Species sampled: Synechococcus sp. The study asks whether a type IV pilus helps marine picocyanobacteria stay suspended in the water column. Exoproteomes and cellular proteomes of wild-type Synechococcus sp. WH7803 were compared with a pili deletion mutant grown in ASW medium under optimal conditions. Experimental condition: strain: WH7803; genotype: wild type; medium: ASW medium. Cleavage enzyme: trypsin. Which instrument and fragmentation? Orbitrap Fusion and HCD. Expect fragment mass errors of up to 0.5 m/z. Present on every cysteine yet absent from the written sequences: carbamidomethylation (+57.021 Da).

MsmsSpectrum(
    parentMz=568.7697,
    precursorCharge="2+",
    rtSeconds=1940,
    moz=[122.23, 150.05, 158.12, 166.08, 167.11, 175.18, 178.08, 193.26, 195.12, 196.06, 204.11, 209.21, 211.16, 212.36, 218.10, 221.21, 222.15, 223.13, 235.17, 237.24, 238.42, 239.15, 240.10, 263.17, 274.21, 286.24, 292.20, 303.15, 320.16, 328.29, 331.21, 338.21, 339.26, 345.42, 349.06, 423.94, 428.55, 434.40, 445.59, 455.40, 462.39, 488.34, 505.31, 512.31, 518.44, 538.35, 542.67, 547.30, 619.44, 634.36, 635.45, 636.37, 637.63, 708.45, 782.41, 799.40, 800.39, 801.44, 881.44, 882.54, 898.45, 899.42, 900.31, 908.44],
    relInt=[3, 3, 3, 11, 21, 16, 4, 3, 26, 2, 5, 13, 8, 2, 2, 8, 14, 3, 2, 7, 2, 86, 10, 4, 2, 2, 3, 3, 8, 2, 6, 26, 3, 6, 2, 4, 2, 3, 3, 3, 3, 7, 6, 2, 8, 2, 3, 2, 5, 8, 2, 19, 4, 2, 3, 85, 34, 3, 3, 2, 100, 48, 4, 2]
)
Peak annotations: 175.18 y1+ +R; 505.31 y4+ +CGL; 636.37 y5+ +M; 799.40 y6+ +Y; 898.45 y7+ +V; 239.15 b2+ +TH; 338.21 b3+ +V; 158.12 y1-NH3+; 328.29 y3-NH3+; 488.34 y4-NH3+; 782.41 y6-NH3+; 881.44 y7-NH3+; 221.21 b2-H2O+; 222.15 b2-NH3+; 320.16 b3-H2O+; 211.16 a2+; 800.39 y6+ 13C; 899.42 y7+ 13C
First choice: THVYMCGLR
Confidence in the match: firm
Theoretical neutral mass: 1135.5267 Da | Intensity explained: 68% | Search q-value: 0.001 | Protein: Ferredoxin--NADP reductase (C7K08_11540, A0A2P7EBY9) | Stretches of unproven order: T1-H2, C6-L8